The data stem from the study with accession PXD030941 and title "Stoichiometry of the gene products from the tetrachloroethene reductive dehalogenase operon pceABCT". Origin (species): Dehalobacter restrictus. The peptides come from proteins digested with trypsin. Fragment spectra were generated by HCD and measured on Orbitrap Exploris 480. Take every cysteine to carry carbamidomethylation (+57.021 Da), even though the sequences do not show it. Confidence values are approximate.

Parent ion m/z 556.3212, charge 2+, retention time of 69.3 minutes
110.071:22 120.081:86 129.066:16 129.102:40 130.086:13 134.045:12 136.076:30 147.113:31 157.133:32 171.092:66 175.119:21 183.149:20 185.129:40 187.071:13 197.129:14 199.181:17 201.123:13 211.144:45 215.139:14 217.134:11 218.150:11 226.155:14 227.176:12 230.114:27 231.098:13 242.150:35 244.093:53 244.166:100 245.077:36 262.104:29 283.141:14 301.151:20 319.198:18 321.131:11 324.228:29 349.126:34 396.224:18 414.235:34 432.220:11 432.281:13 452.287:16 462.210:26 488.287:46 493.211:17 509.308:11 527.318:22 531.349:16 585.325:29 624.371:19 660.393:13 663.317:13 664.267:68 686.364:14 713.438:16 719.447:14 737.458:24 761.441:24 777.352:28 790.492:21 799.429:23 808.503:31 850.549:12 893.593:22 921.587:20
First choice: IATQIPLLQD
How sure: 99%
Alternative assignments: nothing close
Mods: none | Molecular formula: C50H86N12O16 | Precursor mass error: -0.6 ppm | Explained intensity: 28% | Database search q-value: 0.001
Peak assignments: 134.05 [y1] | 157.13 [a2] | 185.13 [b2] | 244.09 [y2-H2O] | 245.08 [y2-NH3] | 262.10 [y2] | 283.14 [int. ATQ-H2O] | 301.15 [int. ATQ] | 324.23 [int. IPL] | 396.22 [b4-H2O] | 414.24 [b4] | 452.29 [int. QIPL] | 509.31 [b5-H2O] | 527.32 [b5] | 585.33 [y5] | 624.37 [b6] | 719.45 [b7-H2O] | 737.46 [b7]